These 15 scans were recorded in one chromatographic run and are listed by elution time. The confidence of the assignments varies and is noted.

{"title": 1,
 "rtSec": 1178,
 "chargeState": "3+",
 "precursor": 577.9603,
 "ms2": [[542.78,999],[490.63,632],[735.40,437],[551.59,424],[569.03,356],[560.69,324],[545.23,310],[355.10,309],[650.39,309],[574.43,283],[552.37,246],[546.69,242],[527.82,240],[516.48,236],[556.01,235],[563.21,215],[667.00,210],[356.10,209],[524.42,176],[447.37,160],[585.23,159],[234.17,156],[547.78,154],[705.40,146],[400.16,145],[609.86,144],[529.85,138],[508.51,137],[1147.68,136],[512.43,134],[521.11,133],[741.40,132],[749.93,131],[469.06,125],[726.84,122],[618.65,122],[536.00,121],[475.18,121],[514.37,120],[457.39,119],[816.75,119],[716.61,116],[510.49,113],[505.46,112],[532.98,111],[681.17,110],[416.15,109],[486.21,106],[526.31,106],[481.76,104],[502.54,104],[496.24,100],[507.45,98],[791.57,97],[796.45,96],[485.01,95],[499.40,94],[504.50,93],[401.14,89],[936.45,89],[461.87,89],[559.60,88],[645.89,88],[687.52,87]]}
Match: VYHNAPNTK(+57.02)STVESK 0.70
Annotated peaks:
234.17	y2 +SK
563.21	y5 +TVE
650.39	y6 +S
936.45	y8 +TK(+57.02)
469.06	y8 2+
1147.68	y10 +PN
574.43	y10 2+
609.86	y11 2+ +A
667.00	y12 2+ +N
735.40	y13 2+ +H
490.63	y13 3+
816.75	y14 2+ +Y
545.23	y14 3+
400.16	b3 +VYH
514.37	b4 +N
796.45	b7 +APN
749.93	b13 2+
496.24	b4-H2O
585.23	b5 or b10 2+

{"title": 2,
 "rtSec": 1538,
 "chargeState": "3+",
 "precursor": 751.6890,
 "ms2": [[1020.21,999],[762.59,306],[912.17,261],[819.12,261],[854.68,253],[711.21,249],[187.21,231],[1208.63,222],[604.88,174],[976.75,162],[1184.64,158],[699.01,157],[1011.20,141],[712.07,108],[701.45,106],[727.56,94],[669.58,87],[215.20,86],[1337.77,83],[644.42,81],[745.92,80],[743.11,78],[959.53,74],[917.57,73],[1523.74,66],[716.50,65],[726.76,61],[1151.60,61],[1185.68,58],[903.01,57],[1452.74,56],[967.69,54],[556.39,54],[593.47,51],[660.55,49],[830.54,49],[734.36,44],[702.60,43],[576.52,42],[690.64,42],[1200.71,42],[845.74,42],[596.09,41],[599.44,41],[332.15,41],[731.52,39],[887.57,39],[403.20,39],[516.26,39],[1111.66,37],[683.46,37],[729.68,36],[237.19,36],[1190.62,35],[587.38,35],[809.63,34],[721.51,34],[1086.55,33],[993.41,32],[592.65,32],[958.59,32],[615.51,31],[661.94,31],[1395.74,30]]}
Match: TLSEDALADEPHSADGKFH(+57.02)R 0.35; TLSEDALADEPH(+57.02)SADGKFHR 0.30
The doubt is over which residue is modified.
Annotated peaks, taking the likeliest candidate:
516.26	y3 +FH(+57.02)R
644.42	y4 +K
701.45	y5 +G
887.57	y7 +AD
1111.66	y9 +HS
556.39	y9 2+
1208.63	y10 +P
604.88	y10 2+
1337.77	y11 +E
669.58	y11 2+
1452.74	y12 +D
1523.74	y13 +A
762.59	y13 2+
819.12	y14 2+ +L
854.68	y15 2+ +A
912.17	y16 2+ +D
976.75	y17 2+ +E
1020.21	y18 2+ +S
215.20	b2 +TL
683.46	y5-H2O
1190.62	y10-H2O
903.01	y16-H2O 2+
1011.20	y18-H2O 2+
187.21	a2
702.60	y5 isotope

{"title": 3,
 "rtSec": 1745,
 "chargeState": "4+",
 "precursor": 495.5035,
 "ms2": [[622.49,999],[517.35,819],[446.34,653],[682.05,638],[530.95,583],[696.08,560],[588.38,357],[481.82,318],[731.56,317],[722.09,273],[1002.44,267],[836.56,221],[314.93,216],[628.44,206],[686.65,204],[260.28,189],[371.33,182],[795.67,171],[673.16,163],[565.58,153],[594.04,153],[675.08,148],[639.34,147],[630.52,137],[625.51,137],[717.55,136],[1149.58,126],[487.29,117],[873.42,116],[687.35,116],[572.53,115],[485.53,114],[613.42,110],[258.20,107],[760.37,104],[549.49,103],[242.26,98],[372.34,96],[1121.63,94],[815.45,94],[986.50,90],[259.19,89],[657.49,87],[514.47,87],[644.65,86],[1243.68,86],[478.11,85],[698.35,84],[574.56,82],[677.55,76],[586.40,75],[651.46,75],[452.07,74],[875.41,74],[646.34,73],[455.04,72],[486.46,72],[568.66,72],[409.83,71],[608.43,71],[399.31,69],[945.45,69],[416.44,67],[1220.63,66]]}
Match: LKEISYDHAEGFAAGELK isolated at M+1 0.99
Modified residues: none
Annotated peaks:
260.28	y2 +LK
446.34	y4 +GE
517.35	y5 +A
588.38	y6 +A
565.58	y11 2+
242.26	b2 +LK
371.33	b3 +E
986.50	b8
594.04	b10 2+ +AE
1243.68	b11 +G
622.49	b11 2+
696.08	b12 2+ +F
731.56	b13 2+ +A
530.95	b15 3+ +AG
613.42	b11-H2O 2+
795.67	b15 2+ or y15-H2O 2+

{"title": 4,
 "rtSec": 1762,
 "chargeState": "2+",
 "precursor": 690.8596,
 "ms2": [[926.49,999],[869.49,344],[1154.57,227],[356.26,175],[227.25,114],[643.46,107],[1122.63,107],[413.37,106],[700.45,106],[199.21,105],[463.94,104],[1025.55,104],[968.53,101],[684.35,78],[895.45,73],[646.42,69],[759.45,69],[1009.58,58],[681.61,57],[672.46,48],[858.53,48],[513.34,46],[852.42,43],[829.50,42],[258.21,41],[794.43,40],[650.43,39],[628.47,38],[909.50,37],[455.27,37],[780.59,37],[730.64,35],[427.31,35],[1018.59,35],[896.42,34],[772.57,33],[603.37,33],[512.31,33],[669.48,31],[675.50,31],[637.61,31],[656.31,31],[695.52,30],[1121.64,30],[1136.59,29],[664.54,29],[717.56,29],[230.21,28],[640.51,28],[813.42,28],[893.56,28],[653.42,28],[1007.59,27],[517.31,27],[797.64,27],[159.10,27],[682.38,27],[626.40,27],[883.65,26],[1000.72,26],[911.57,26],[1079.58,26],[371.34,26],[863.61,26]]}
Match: LIEVPEPNAE(+57.02)GR 0.65
Annotated peaks:
603.37	y5
700.45	y6 +P
829.50	y7 +E
926.49	y8 +P
463.94	y8 2+
1025.55	y9 +V
513.34	y9 2+
1154.57	y10 +E
227.25	b2 +LI
356.26	b3 +E
455.27	b4 +V
909.50	y8-NH3
1007.59	y9-H2O
1136.59	y10-H2O
199.21	a2
427.31	a4
653.42	a6
1121.64	a10

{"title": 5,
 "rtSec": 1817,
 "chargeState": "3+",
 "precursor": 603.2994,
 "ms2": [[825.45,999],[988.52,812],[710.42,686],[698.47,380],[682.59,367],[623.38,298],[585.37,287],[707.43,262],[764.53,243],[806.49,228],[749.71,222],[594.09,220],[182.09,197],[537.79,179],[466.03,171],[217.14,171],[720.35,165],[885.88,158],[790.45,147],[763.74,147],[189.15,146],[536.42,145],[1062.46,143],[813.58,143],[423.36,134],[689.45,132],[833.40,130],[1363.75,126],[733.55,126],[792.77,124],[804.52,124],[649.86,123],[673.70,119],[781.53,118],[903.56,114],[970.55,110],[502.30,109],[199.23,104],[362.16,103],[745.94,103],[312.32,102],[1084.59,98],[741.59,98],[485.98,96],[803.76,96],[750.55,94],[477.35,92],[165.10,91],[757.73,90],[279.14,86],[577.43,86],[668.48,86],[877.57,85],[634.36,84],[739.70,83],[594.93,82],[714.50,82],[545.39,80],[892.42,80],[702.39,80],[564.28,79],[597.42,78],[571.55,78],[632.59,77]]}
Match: VKKDYVGIDESEYVY isolated at M+1 0.90
Modified residues: none
Annotated peaks:
182.09	y1 +Y
634.36	b5
733.55	b6 +V
903.56	b8 +GI
1363.75	b12
682.59	b12 2+
763.74	b13 2+ +Y
813.58	b14 2+ +V
781.53	y13-H2O 2+
804.52	b14-H2O 2+
790.45	b7 or y13 2+

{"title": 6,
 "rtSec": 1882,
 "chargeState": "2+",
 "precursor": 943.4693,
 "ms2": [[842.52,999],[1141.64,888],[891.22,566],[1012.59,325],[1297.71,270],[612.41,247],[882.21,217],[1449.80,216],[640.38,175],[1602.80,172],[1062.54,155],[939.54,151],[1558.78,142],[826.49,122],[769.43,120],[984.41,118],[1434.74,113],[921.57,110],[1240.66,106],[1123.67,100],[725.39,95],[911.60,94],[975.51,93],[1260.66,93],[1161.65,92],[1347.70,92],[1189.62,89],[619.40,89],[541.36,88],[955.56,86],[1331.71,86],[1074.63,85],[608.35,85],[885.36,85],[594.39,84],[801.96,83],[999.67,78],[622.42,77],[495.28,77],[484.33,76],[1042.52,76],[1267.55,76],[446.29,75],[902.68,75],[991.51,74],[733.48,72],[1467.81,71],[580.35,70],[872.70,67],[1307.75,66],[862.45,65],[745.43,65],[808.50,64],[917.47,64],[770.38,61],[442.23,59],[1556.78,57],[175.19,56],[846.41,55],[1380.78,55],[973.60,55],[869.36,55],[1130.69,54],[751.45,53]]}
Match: ELASM(+57.02)GVEGIPGIEGVDR 0.30; (+57.02)-ELASMGVEGIPGIEGVDR 0.30; E(+57.02)LASMGVEGIPGIEGVDR 0.10
The doubt is over which residue is modified.
Annotated peaks, taking the likeliest candidate:
175.19	y1 +R
446.29	y4 +GVD
842.52	y8
955.56	y9 +I
1012.59	y10 +G
1141.64	y11 +E
1240.66	y12 +V
1297.71	y13 +G
640.38	y13-H2O 2+
1467.81	y14-H2O
846.41	a8
1123.67	y11-H2O or b11-H2O

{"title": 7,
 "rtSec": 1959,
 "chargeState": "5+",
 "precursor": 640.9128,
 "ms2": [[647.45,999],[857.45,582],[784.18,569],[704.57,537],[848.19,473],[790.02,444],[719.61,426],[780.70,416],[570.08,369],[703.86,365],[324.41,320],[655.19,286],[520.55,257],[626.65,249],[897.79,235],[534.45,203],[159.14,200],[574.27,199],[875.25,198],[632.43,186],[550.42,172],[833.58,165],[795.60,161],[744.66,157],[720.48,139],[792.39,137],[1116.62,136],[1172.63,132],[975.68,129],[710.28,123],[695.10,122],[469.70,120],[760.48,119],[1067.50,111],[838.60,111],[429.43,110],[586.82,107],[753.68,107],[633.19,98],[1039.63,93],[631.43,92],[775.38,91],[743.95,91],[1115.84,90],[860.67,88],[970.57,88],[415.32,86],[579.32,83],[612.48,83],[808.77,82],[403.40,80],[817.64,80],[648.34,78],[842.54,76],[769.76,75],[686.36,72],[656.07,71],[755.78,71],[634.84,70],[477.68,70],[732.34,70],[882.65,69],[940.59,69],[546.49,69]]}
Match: VSDRFDHPIALGEEQVPHSDHWPFVER isolated at M+1 0.98
Modified residues: none
Annotated peaks:
403.40	y3 +VER
550.42	y4 +F
647.45	y5 +P
324.41	y5 2+
833.58	y6 +W
970.57	y7 +H
1172.63	y9 +SD
703.86	y11 2+ +PH
753.68	y12 2+ +V
817.64	y13 2+ +Q
857.45	b7
429.43	b7 2+
477.68	b8 2+ +P
534.45	b9 2+ +I
570.08	b10 2+ +A
626.65	b11 2+ +L
719.61	b13 2+ +GE
784.18	b14 2+ +E
848.19	b15 2+ +Q
897.79	b16 2+ +V
1115.84	b20 2+
790.02	b21 3+ +H
1039.63	a9
631.43	b17 3+ or y15 3+
159.14	immonium W
648.34	y5 isotope

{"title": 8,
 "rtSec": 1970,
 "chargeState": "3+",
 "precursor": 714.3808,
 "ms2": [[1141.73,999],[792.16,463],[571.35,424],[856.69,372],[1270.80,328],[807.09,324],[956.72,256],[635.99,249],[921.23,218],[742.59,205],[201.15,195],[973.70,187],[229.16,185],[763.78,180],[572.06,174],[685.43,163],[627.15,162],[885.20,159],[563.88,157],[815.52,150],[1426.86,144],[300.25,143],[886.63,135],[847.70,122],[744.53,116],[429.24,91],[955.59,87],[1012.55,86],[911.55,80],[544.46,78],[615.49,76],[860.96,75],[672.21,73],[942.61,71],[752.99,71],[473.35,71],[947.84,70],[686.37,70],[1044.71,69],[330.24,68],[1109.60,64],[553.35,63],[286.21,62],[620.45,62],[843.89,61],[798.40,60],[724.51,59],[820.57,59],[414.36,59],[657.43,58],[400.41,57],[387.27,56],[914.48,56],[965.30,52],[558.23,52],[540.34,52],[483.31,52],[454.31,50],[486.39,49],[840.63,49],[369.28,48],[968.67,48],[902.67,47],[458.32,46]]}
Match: DLAEEGVGVEPASAASLAGLRK isolated at M+1 0.99
Modified residues: none
Annotated peaks:
473.35	y4
544.46	y5 +A
657.43	y6 +L
744.53	y7 +S
815.52	y8 +A
886.63	y9 +A
973.70	y10 +S
1044.71	y11 +A
1141.73	y12 +P
571.35	y12 2+
1270.80	y13 +E
635.99	y13 2+
685.43	y14 2+ +V
1426.86	y15 +G
763.78	y16 2+ +V
792.16	y17 2+ +G
856.69	y18 2+ +E
921.23	y19 2+ +E
956.72	y20 2+ +A
229.16	b2 +DL
300.25	b3 +A
429.24	b4 +E
558.23	b5 +E
742.59	b16 2+
286.21	y2-NH3
955.59	y10-H2O
847.70	y18-H2O 2+
201.15	a2

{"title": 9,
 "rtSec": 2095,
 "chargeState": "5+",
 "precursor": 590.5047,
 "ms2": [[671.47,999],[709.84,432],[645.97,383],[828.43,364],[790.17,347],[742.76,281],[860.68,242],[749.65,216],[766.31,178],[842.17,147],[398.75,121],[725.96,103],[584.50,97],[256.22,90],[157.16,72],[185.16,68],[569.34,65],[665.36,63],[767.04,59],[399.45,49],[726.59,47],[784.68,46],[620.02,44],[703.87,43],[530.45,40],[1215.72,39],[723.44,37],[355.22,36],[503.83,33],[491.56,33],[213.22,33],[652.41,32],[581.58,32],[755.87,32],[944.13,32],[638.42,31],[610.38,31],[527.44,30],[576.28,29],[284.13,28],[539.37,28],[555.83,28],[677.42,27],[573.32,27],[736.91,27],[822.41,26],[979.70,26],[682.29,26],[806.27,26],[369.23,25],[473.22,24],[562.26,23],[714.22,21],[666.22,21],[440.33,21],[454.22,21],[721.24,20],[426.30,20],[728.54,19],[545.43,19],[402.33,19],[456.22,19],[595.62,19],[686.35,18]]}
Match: AIALPDAAVDPFRLC(+57.02)VANAADAREHGAR isolated at M+1 0.98
Modified residues: carbamidomethylation on C15
Annotated peaks:
440.33	y4
569.34	y5 +E
398.75	y7 2+ +AR
527.44	y10 2+ +AAD
584.50	y11 2+ +N
620.02	y12 2+ +A
749.65	y14 2+ +C(+57.02)V
671.47	y18 3+
709.84	y19 3+ +D
742.76	y20 3+ +V
766.31	y21 3+ +A
790.17	y22 3+ +A
828.43	y23 3+ +D
860.68	y24 3+ +P
185.16	b2 +AI
256.22	b3 +A
369.23	b4 +L
652.41	b7 +PDA
723.44	b8 +A
725.96	b14 2+

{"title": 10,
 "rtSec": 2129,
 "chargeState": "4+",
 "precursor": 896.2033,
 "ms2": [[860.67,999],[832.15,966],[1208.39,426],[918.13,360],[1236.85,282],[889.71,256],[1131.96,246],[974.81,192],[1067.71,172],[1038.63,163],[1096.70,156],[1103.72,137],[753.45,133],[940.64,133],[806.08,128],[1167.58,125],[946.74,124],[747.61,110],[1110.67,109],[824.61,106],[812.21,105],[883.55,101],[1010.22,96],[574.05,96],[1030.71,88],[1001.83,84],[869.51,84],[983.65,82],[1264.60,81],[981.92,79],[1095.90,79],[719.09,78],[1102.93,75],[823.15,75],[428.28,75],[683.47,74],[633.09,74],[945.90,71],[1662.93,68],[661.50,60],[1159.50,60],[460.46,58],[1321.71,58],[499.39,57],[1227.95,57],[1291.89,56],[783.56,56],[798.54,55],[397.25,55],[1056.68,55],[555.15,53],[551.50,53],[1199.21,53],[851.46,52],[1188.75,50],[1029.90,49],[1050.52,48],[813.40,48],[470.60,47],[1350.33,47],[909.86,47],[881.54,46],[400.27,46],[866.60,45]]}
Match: (+57.02)-ALGEIGAAEAVQPLADQLDPEGDTEDLVRPHAAR 0.35; ALGE(+57.02)IGAAEAVQPLADQLDPEGDTEDLVRPHAAR 0.20; ALGEIGAAE(+57.02)AVQPLADQLDPEGDTEDLVRPHAAR 0.15
The doubt is over which residue is modified.
Annotated peaks, taking the likeliest candidate:
460.46	y8 2+
719.09	y13 2+
783.56	y14 2+ +E
1662.93	y15 +P
832.15	y15 2+
889.71	y16 2+ +D
945.90	y17 2+ +L
1010.22	y18 2+ +Q
1067.71	y19 2+ +D
1102.93	y20 2+ +A
1208.39	y22 2+ +PL
806.08	y22 3+
1321.71	y24 2+ +VQ
881.54	y24 3+
428.28	b4
869.51	b9
940.64	b10 +A
1167.58	b12 +VQ
1199.21	y22-H2O 2+
851.46	b9-H2O
400.27	a4
1264.60	y11 or b13

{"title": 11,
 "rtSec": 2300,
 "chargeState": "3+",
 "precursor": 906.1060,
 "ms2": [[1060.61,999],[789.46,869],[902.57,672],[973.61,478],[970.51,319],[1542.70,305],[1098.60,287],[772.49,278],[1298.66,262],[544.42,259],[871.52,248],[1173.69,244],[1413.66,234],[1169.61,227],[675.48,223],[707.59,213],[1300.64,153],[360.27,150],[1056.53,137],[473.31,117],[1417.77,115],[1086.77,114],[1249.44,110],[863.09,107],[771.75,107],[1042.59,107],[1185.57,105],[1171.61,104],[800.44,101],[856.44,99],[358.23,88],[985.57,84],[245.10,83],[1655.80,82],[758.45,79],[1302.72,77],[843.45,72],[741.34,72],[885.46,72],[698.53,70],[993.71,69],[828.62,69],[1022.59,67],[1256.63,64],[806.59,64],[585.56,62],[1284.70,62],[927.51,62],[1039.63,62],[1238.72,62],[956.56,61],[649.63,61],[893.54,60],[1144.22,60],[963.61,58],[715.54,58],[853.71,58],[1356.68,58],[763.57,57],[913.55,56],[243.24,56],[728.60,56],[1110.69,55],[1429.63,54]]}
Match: IEDYGGHVVQAEDELSAINMALGGAR isolated at M+1 0.99
Modified residues: none
Annotated peaks:
360.27	y4
473.31	y5 +L
544.42	y6 +A
675.48	y7 +M
789.46	y8 +N
902.57	y9 +I
973.61	y10 +A
1060.61	y11 +S
1173.69	y12 +L
1302.72	y13 +E
1417.77	y14 +D
243.24	b2 +IE
358.23	b3 +D
871.52	b8
970.51	b9 +V
1098.60	b10 +Q
1169.61	b11 +A
585.56	b11 2+
1298.66	b12 +E
1413.66	b13 +D
707.59	b13 2+
1542.70	b14 +E
771.75	b14 2+
1655.80	b15 +L
828.62	b15 2+
1086.77	b20 2+
885.46	y9-NH3
956.56	y10-NH3
1042.59	y11-H2O
1284.70	y13-H2O
800.44	y16-H2O 2+
963.61	y19-H2O 2+
698.53	b13-H2O 2+
863.09	b16-H2O 2+
843.45	a8

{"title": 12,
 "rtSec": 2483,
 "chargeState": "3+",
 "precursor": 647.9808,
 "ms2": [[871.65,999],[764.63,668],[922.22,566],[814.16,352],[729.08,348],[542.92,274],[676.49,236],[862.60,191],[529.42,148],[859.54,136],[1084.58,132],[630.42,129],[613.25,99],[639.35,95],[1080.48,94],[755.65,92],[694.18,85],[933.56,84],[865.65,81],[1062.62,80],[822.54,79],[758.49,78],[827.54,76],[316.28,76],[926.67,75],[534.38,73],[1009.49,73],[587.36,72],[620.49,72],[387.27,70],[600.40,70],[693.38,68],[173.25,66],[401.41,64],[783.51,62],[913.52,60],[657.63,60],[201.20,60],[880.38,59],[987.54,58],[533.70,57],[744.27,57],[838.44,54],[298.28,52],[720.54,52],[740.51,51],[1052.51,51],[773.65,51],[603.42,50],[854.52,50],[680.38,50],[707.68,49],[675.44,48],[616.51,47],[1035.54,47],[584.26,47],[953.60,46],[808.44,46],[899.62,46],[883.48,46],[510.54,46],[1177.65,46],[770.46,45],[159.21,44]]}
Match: VTDVAAADDEAWFQLLR plus a sodium ion in place of a proton (+21.982 Da), site not determined 0.90
Annotated peaks:
401.41	y3 +LLR
529.42	y4 +Q
676.49	y5 +F
862.60	y6 +W
933.56	y7 +A
1062.62	y8 +E
693.38	y11 2+ +ADD(+21.98)
729.08	y12 2+ +A
764.63	y13 2+ +A
814.16	y14 2+ +V
871.65	y15 2+ +D
922.22	y16 2+ +T
201.20	b2 +VT
316.28	b3 +D
880.38	b9
1009.49	b10 +E
1080.48	b11 +A
755.65	y13-H2O 2+
298.28	b3-H2O
173.25	a2
387.27	a4
159.21	immonium W

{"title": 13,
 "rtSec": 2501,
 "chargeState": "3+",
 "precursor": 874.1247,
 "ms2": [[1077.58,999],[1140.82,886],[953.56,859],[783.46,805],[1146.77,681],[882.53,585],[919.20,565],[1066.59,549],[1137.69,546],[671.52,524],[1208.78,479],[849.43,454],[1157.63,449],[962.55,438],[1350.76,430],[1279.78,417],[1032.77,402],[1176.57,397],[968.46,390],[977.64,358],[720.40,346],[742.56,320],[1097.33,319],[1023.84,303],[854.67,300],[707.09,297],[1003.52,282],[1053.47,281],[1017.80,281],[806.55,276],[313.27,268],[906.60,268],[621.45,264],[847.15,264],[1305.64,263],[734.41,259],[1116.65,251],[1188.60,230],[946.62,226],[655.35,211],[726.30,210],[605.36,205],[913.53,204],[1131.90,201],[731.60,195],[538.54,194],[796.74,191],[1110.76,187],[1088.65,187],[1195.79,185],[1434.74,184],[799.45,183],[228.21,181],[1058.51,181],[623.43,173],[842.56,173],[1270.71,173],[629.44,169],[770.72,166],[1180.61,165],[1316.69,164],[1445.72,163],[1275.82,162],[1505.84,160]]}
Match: LGGISEQVEDEIAAAALAVGASH(+57.02)AGVK 0.70
Annotated peaks:
655.35	y6
726.30	y7 +A
783.46	y8 +G
882.53	y9 +V
953.56	y10 +A
1066.59	y11 +L
1137.69	y12 +A
1208.78	y13 +A
1279.78	y14 +A
1350.76	y15 +A
854.67	y18 2+ +DEI
919.20	y19 2+ +E
968.46	y20 2+ +V
1032.77	y21 2+ +Q
1097.33	y22 2+ +E
1140.82	y23 2+ +S
228.21	b3 +LGG
913.53	b9
1157.63	b11 +DE
1270.71	b12 +I
671.52	b13 2+ +A
707.09	b14 2+ +A
742.56	b15 2+ +A
313.27	a4

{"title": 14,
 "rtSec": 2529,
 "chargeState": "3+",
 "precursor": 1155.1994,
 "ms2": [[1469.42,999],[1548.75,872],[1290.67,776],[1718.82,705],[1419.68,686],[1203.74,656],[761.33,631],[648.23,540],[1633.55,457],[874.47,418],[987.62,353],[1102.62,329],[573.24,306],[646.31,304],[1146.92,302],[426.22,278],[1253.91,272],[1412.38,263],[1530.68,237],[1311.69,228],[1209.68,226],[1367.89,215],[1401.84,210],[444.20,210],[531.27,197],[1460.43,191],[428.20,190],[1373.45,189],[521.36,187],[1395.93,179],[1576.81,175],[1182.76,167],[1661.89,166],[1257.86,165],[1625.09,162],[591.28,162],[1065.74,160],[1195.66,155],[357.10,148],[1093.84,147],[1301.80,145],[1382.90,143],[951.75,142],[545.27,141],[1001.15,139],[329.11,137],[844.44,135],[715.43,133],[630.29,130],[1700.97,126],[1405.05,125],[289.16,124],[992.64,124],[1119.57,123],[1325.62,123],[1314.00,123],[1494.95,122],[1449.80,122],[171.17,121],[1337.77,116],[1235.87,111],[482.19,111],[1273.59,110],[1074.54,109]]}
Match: VVDNVDSDDVIYEVGERVVELC(+57.02)DEH(+57.02)PLYE 0.65
Annotated peaks:
521.36	y4
715.43	y5 +H(+57.02)
1119.57	y8 +C(+57.02)DE
951.75	y15 2+
1001.15	y16 2+ +V
1065.74	y17 2+ +E
1146.92	y18 2+ +Y
1203.74	y19 2+ +I
1469.42	y24 2+
1633.55	y27 2+ +DNV
428.20	b4
171.17	a2
844.44	y6 or b8
1301.80	b23-H2O 2+ or y21-H2O 2+
1460.43	y11 or y24-H2O 2+

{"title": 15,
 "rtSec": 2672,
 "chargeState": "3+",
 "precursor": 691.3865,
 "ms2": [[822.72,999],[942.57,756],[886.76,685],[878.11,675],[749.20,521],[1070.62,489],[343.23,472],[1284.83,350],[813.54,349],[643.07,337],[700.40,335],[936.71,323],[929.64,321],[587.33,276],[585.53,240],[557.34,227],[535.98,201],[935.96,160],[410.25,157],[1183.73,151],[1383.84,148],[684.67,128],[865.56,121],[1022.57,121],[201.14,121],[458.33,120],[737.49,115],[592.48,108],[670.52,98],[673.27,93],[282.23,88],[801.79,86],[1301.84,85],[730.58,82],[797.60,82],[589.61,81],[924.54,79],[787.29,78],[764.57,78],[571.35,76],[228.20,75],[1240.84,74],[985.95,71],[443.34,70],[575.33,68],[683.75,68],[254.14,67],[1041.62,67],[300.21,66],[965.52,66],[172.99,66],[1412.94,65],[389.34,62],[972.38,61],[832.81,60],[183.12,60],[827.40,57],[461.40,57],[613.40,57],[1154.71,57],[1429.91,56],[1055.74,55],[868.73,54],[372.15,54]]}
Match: EAVQFLVTIKELLEDPAR isolated at M+1 0.99
Modified residues: none
Annotated peaks:
343.23	y3 +PAR
458.33	y4 +D
587.33	y5 +E
700.40	y6 +L
813.54	y7 +L
942.57	y8 +E
1070.62	y9 +K
535.98	y9 2+
1183.73	y10 +I
592.48	y10 2+
1284.83	y11 +T
643.07	y11 2+
1383.84	y12 +V
749.20	y13 2+ +L
822.72	y14 2+ +F
886.76	y15 2+ +Q
935.96	y16 2+ +V
201.14	b2 +EA
300.21	b3 +V
575.33	b5 +QF
228.20	y2-H2O
924.54	y8-H2O
183.12	b2-H2O
282.23	b3-H2O
410.25	b4-H2O
557.34	b5-H2O
1240.84	b11-H2O

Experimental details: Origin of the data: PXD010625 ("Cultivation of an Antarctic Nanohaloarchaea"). Cell pellet bead-beaten in RIPA buffer; proteins separated on 3-8% Tris-acetate gel, silver-stained, sliced by size range, reduced, alkylated, trypsin-digested in gel; nanoLC-MS/MS on Orbitrap Fusion Lumos. The sample: run type: fraction series; organism: Candidatus Nanohaloarchaeum antarcticus with Halorubrum lacusprofundi (enrichment co-culture); material: cells (whole cell protein extract); extract: SDS-PAGE gel slice, in-gel trypsin digest; fraction: gel slice 52-95 kDa. enzyme=trypsin. Data were collected on Orbitrap Fusion Lumos. Expect fragment mass errors of up to 0.5 m/z.